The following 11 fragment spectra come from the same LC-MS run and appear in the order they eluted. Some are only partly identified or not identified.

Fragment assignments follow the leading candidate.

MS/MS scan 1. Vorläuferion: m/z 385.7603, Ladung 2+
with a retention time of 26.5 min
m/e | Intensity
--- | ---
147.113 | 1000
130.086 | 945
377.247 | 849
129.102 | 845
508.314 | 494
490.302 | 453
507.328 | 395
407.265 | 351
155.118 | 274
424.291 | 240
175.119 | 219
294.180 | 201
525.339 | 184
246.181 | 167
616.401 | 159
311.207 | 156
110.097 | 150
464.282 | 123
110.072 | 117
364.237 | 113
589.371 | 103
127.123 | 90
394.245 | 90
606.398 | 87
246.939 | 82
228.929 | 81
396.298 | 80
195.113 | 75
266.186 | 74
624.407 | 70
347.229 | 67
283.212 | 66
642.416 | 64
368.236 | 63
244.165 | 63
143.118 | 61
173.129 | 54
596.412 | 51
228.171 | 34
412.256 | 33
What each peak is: 127.123 -> a1; 129.102 -> y1-H2O; 130.086 -> y1-NH3; 147.113 -> y1; 155.118 -> b1; 195.113 -> b2-NH3; 228.171 -> y2-H2O; 246.181 -> y2; 283.212 -> a3; 294.180 -> b3-NH3; 311.207 -> b3; 347.229 -> y3; 377.247 -> parent-NH3++; 396.298 -> a4; 407.265 -> b4-NH3; 424.291 -> b4; 507.328 -> b5-H2O; 508.314 -> b5-NH3; 525.339 -> b5; 596.412 -> a6; 606.398 -> b6-H2O; 616.401 -> y6; 624.407 -> b6
Top candidate: (+26.02)-KGVITVK [90%]

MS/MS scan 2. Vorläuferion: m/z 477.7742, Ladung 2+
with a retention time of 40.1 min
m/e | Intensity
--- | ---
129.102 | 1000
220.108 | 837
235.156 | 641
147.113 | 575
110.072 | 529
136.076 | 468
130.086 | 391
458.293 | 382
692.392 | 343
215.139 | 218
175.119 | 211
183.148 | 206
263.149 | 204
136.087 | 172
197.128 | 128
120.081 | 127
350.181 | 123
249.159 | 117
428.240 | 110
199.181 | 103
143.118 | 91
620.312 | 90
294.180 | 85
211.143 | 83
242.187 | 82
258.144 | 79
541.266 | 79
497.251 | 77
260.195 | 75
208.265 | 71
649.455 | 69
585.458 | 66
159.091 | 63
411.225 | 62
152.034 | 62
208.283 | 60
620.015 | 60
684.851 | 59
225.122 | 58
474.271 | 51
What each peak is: 110.072 -> H immonium; 120.081 -> F immonium; 129.102 -> y1-H2O; 130.086 -> y1-NH3; 147.113 -> y1; 197.128 -> internal TL-H2O; 215.139 -> internal TL; 235.156 -> a2; 242.187 -> y2-H2O; 260.195 -> y2; 263.149 -> b2; 294.180 -> y5-H2O++; 350.181 -> b3; 458.293 -> y4; 497.251 -> b4; 692.392 -> y6
Top candidate: (+26.02)-VHSFPTLK [80%]

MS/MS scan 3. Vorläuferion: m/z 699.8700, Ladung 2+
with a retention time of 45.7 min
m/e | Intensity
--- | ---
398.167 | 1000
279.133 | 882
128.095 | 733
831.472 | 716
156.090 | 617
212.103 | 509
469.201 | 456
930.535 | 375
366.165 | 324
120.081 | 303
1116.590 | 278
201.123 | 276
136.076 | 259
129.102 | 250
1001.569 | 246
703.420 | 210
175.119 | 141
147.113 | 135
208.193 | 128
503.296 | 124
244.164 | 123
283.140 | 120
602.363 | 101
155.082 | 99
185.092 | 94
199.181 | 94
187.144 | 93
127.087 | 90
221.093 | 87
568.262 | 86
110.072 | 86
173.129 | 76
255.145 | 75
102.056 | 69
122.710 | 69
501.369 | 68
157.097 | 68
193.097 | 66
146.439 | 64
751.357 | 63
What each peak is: 127.087 -> a2; 155.082 -> b2; 173.129 -> internal TV-CO; 175.119 -> y1; 201.123 -> internal TV; 212.103 -> b3; 255.145 -> a4; 283.140 -> b4; 398.167 -> b5; 469.201 -> b6; 503.296 -> y5; 568.262 -> b7; 602.363 -> y6; 703.420 -> y7; 831.472 -> y8; 930.535 -> y9; 1001.569 -> y10; 1116.590 -> y11
Top candidate: (+26.02)-AGGADAVQTVTGGLR [90%]

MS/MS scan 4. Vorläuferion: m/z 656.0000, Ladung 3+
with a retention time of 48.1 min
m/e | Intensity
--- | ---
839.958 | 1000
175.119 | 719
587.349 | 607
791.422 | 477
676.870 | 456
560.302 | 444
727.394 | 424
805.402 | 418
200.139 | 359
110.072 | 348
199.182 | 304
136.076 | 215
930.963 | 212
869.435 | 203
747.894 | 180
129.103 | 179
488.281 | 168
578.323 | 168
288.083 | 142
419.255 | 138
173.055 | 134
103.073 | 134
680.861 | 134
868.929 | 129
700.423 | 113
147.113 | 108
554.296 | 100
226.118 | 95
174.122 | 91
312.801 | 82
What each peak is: 110.072 -> H immonium; 173.055 -> b2; 175.119 -> y1; 226.118 -> internal PQ; 288.083 -> b3; 419.255 -> y7++; 488.281 -> y4; 560.302 -> y14+++; 587.349 -> y5; 676.870 -> y11++; 700.423 -> y6; 727.394 -> y12++; 791.422 -> y13++; 839.958 -> y14++
Top candidate: N(+0.98)GDPQTPRFDHLVAIER [90%]

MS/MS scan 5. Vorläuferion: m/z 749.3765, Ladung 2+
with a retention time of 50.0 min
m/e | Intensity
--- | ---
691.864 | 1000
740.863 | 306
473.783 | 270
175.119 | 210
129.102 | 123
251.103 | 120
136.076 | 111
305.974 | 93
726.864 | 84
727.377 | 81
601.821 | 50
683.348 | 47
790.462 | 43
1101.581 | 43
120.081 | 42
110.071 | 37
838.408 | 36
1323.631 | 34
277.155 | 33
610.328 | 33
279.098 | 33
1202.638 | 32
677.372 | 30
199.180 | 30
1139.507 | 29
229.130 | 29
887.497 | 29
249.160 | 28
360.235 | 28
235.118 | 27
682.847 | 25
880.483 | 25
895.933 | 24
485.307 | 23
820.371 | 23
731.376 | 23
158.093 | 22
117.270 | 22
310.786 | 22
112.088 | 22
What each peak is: 112.088 -> R-NH3 immonium; 120.081 -> F immonium; 136.076 -> Y immonium; 158.093 -> y1-NH3; 175.119 -> y1; 229.130 -> y2-NH3; 251.103 -> a2; 279.098 -> b2; 473.783 -> y8++; 601.821 -> y11-NH3++; 610.328 -> y11++; 677.372 -> y6; 683.348 -> y12-NH3++; 691.864 -> y12++; 740.863 -> parent-NH3++; 790.462 -> y7; 1101.581 -> y10-NH3; 1139.507 -> b10; 1202.638 -> y11-NH3; 1323.631 -> b12
Top candidate: N(+0.98)YTGDRLNFGLAR [99%]

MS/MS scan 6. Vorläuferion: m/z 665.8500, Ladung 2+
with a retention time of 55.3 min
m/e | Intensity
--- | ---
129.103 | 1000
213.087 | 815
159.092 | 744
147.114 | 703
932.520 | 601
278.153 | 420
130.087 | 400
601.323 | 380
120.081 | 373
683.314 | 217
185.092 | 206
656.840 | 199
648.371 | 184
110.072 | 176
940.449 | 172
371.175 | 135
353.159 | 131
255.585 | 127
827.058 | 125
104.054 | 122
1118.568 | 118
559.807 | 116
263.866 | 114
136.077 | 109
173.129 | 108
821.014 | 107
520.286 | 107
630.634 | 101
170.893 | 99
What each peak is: 104.054 -> M immonium; 129.103 -> y1-H2O; 130.087 -> y1-NH3; 147.114 -> y1; 159.092 -> W immonium; 185.092 -> a2; 213.087 -> b2; 278.153 -> y2; 371.175 -> a3; 520.286 -> y4; 559.807 -> y9++; 648.371 -> y5; 656.840 -> parent-H2O++; 683.314 -> b6; 932.520 -> y8; 940.449 -> b8
Top candidate: (+26.02)-EGWGNLKELMK [65%]

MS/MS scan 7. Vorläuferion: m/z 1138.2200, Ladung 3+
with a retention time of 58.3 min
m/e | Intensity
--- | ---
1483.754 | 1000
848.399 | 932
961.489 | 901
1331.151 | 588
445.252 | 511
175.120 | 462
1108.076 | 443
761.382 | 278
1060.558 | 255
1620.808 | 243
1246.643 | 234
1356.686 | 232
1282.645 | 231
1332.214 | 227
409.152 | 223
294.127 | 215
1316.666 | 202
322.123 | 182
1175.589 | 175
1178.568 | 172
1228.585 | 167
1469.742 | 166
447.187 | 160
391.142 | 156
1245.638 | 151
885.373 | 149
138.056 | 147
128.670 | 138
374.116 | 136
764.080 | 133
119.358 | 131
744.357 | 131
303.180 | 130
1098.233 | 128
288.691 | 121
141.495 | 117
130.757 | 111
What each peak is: 175.120 -> y1; 303.180 -> y2; 744.357 -> y7-NH3; 761.382 -> y7; 848.399 -> y8; 961.489 -> y9; 1060.558 -> y10; 1178.568 -> b9; 1245.638 -> y12; 1246.643 -> y12 isotope; 1316.666 -> y13
Top candidate: GKELM(+15.99)WNFRELSENSQQAANVLSGAC(+57.02)GLQR isolated at M+3 [55%] or GKELM(+15.99)WNFRELSEN(+0.98)SQQAANVLSGAC(+57.02)GLQR isolated at M+2 [10%] or GKELMW(+15.99)NFRELSENSQQAANVLSGAC(+57.02)GLQR isolated at M+3 [10%]

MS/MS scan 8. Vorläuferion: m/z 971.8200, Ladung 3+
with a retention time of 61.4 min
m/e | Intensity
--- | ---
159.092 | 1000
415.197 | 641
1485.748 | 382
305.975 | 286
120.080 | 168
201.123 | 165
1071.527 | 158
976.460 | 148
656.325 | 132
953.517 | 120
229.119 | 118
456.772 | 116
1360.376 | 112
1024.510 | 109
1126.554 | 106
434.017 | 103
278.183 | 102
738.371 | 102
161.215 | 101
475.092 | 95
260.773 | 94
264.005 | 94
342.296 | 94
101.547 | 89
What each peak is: 120.080 -> F immonium; 159.092 -> W immonium; 201.123 -> a2; 229.119 -> b2; 415.197 -> b3; 656.325 -> internal PESKDV; 738.371 -> y5; 976.460 -> y7; 1071.527 -> y8-H2O; 1126.554 -> y19-H2O++; 1485.748 -> y12
Top candidate: DIWVQEPESKDVPAVEITHTFWER isolated at M+2 [60%]

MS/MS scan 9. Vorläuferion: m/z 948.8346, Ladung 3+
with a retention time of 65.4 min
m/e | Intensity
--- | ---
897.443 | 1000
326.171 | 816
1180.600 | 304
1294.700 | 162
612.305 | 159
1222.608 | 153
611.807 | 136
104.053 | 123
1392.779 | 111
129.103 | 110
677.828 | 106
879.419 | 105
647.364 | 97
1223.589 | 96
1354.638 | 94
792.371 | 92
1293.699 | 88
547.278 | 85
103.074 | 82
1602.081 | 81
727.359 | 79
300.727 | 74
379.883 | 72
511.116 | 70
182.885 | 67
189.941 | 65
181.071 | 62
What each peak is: 104.053 -> M immonium; 129.103 -> y1-H2O; 326.171 -> internal PVE; 547.278 -> b10++; 611.807 -> b11++; 612.305 -> b11++ isotope; 647.364 -> y12++; 879.419 -> b8-H2O; 897.443 -> b8; 1180.600 -> y11; 1222.608 -> b11; 1293.699 -> y12; 1392.779 -> y13
Top candidate: (+42.01)-EQARAEGIPVEMVVIGDDSAFTVLKK [35%]

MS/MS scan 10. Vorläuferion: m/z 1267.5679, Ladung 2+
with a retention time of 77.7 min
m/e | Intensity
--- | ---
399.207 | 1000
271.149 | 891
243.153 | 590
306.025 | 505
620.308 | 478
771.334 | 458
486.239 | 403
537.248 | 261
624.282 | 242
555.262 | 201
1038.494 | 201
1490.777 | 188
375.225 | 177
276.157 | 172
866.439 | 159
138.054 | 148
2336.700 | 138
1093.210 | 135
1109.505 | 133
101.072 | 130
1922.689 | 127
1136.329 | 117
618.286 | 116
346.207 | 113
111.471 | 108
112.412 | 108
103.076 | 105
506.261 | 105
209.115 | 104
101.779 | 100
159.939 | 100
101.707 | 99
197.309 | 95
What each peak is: 101.072 -> Q immonium; 243.153 -> a2; 271.149 -> b2; 276.157 -> y2; 375.225 -> y3; 399.207 -> b3; 486.239 -> b4; 506.261 -> y4; 555.262 -> b5-H2O; 620.308 -> y5; 771.334 -> b7-H2O; 866.439 -> y7; 1038.494 -> y9
Top candidate: (+26.02)-IMQSSSEVGYDAMAGDFVNMVEK [40%]

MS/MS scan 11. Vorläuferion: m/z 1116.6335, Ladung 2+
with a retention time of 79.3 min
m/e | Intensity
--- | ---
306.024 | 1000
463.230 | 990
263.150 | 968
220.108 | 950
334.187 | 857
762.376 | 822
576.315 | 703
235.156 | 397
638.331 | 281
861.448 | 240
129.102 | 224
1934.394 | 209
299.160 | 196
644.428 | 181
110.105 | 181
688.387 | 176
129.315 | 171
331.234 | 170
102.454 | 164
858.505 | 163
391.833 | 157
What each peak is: 129.102 -> y1-H2O; 235.156 -> a2; 263.150 -> b2; 331.234 -> y3; 334.187 -> b3; 463.230 -> b4; 576.315 -> b5; 638.331 -> b12++; 644.428 -> y6; 762.376 -> b7; 861.448 -> b8
Top candidate: (+26.02)-VHAELADVLTEAVVDSILAIK [40%]

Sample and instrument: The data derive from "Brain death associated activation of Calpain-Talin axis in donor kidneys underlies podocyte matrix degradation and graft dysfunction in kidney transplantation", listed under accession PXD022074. Sample from Homo sapiens. The study asks whether proteolytic degradation of podocyte cytoskeletal proteins in kidneys donated after brain death relates to post-transplant graft dysfunction. Pooled donor kidney biopsies from suboptimal and good outcome groups were separated by SDS-PAGE, and gel lanes were cut into slices for protein topography and migration analysis (PROTOMAP). Each pool was run in two aliquot lanes. Conditions of this sample: run type: fraction series; material: kidney cortex biopsy, pooled; fraction: gel slice 12. The peptides come from proteins digested with trypsin. What were the spectra measured on? Q Exactive HF.